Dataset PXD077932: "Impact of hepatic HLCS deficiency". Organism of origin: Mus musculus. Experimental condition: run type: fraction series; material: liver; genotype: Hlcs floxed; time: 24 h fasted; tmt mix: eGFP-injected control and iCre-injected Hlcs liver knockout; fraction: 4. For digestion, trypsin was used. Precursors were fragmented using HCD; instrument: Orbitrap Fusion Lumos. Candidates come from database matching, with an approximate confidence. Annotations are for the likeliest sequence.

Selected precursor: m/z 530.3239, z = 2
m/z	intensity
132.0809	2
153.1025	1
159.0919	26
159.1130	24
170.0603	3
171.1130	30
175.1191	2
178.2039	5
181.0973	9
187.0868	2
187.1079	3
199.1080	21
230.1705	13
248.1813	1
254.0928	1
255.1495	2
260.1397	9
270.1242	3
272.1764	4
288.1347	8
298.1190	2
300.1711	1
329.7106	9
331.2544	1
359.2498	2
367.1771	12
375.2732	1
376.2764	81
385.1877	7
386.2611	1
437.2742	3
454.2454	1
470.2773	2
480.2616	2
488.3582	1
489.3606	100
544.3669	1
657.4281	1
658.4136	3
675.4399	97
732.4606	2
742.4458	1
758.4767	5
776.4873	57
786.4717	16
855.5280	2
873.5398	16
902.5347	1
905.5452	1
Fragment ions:
ion	m/z
y1	376.2764
y2	489.3606
y3	675.4399
y4	776.4873
y5	873.5398
y5²⁺	437.2742
b2	187.1079
y1-NH3	359.2498
y3-H2O	657.4281
y3-NH3	658.4136
y4-H2O	758.4767
y5-H2O	855.5280
a2	159.1130
internal PT-CO	171.1130
internal PT-H2O	181.0973
internal PT	199.1080
internal TW-CO	260.1397
internal TW-H2O	270.1242
internal WL-CO	272.1764
internal TW	288.1347
internal WL	300.1711
internal PTW-H2O	367.1771
internal PTW	385.1877
immonium W	159.0919
tag ion	230.1705
Possible identities: {"SVPTWLK[+229.1629]": 0.98}
Chemical formula: C48[13C]4H83N10[15N]O12; Calculated monoisotopic mass: 1058.6327 Da; Precursor mass error: +0.5 ppm; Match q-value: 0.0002; Taxon: Mus musculus; Observed mass: 1058.633 Da; Order not fixed by the main ion series: S1-V2